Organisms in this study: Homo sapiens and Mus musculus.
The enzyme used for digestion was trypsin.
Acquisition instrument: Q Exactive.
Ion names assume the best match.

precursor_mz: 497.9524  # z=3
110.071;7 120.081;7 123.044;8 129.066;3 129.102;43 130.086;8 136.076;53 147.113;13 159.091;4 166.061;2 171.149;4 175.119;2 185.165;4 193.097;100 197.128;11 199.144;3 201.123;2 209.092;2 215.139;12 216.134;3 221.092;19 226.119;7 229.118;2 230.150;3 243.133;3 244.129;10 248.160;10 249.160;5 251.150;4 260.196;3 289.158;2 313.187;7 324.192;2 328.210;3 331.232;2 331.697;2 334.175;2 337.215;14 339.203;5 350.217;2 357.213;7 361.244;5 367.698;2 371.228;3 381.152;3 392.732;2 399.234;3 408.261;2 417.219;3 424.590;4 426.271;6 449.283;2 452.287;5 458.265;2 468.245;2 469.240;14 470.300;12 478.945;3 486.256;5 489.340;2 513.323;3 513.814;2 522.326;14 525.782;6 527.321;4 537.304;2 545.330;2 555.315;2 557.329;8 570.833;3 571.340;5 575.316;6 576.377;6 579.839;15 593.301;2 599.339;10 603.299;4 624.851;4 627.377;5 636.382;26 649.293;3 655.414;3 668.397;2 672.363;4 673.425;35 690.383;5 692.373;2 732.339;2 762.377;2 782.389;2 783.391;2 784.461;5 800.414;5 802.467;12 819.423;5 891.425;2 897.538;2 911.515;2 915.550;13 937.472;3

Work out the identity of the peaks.
* 129.10 = y1-H2O
* 130.09 = y1-NH3
* 136.08 = imm Y
* 147.11 = y1
* 193.10 = a2
* 197.13 = internal IT-H2O
* 201.12 = internal LD-CO
* 215.14 = internal IT
* 216.13 = internal SK
* 221.09 = b2
* 229.12 = internal LD
* 230.15 = y2-H2O
* 243.13 = internal LE
* 244.13 = internal DK
* 248.16 = y2
* 313.19 = internal PSK
* 328.21 = y6-H2O++
* 334.18 = b3
* 337.22 = y6++
* 357.21 = internal LDK
* 361.24 = y3
* 371.23 = internal KLE
* 392.73 = y7-H2O++
* 424.59 = y11+++
* 426.27 = internal PSKI
* 470.30 = internal LDKL
* 478.95 = y12+++
* 486.26 = internal DKLE
* 489.34 = y4
* 513.32 = y9-H2O++
* 513.81 = y9-NH3++
* 522.33 = y9++
* 527.32 = internal PSKIT
* 570.83 = y10-H2O++
* 576.38 = y5
* 579.84 = y10++
* 627.38 = y11-H2O++
* 636.38 = y11++
* 655.41 = y6-H2O
* 673.43 = y6
* 690.38 = b6
* 784.46 = y7-H2O
* 802.47 = y7
* 819.42 = b7
* 897.54 = y8-H2O
* 915.55 = y8

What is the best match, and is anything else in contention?
GYLDKLEPSKITK
Confidence: secure
Runners-up: -